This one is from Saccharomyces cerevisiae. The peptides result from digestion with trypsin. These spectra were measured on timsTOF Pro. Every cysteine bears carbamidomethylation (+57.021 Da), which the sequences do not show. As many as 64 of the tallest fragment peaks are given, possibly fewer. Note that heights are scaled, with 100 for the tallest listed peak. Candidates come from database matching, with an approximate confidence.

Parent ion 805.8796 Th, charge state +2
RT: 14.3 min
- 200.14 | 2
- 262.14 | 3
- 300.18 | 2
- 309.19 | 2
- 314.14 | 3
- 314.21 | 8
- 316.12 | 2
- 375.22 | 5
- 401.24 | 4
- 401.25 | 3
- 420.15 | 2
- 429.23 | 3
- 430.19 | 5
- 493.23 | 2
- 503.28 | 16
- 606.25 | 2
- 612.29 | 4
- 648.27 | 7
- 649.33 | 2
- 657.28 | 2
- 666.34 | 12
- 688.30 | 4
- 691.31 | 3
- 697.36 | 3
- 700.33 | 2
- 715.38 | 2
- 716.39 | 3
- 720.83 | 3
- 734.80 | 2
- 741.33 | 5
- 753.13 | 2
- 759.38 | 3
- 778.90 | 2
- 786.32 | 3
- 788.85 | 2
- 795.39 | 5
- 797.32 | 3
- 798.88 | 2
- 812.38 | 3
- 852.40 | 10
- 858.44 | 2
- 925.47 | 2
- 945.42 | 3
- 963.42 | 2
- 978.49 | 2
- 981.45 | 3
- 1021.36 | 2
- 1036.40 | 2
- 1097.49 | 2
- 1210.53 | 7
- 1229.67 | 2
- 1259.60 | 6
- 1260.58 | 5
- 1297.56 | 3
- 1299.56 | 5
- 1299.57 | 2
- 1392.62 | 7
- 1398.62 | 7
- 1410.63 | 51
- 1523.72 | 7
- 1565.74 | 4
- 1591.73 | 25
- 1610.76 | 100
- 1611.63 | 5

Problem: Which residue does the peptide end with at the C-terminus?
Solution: Lysine [K].

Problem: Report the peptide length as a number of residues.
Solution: Peptide length = 14 residues.

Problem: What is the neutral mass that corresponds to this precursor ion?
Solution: 1609.745 Da [(m/z − 1.00728) × 2].

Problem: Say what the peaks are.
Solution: y2 262.14 | b3 314.21 | int EGE 316.12 | y3 375.22 | b4 401.24 | int LSND 430.19 | y4 503.28 | y5-NH3 649.33 | y5 666.34 | b7-H2O 741.33 | y6 795.39 | y7 852.40 | b9 945.42 | y8 981.45 | y10 1210.53 | y11 1297.56 | y12-H2O 1392.62 | y12 1410.63 | y13 1523.72

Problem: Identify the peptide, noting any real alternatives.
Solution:
1. SILSNDEGEYQIDK - 0.99

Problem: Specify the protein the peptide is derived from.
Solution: Protein STU2 (STU2, P46675), residues 277 to 290.

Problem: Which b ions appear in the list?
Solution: b3, b4 and b9.

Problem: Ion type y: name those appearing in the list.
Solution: y2, y3, y4, y5, y6, y7, y8, y10, y11, y12 and y13.